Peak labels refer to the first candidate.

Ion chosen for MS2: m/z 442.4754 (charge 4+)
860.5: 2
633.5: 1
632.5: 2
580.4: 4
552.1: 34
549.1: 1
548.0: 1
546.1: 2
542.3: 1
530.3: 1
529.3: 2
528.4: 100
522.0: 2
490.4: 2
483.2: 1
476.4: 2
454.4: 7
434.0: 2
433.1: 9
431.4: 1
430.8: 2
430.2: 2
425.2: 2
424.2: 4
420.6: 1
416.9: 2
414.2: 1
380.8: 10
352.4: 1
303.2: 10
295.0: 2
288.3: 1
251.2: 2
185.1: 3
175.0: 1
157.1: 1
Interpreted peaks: y2 +KR = 303.2, y8^2 = 380.8, y9^2 +F = 454.4, y13^3 = 476.4, y16^3 +AGV = 552.1, b2 +IA = 185.1, b6-18 = 580.4
Assignment: IAGVKEDFFGDNGGGKR [firm, 99%]
Molecular formula: C77H119N23O25 | Calculated mass: 1765.8747 Da | Intensity explained: 32% | Cleavages seen: 6 of 16 | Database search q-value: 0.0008 | Taxon: Bacteroides thetaiotaomicron | Precursor neutral mass: 1765.872 Da

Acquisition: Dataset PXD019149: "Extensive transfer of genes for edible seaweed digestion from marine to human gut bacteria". Material from Bacteroides thetaiotaomicron was analysed. Bacteroides thetaiotaomicron strain 3731 was grown on seaweed-derived carrageenan or galactose as the sole carbon source, in triplicate. Soluble, secreted and membrane proteomes were enriched and analysed by LC-MS/MS to find proteins used in seaweed polysaccharide degradation. Conditions of this sample: strain: 3731. Digested with trypsin. Setup: LTQ Orbitrap Classic, CID. The fragment scans are low resolution (about ±0.5 m/z).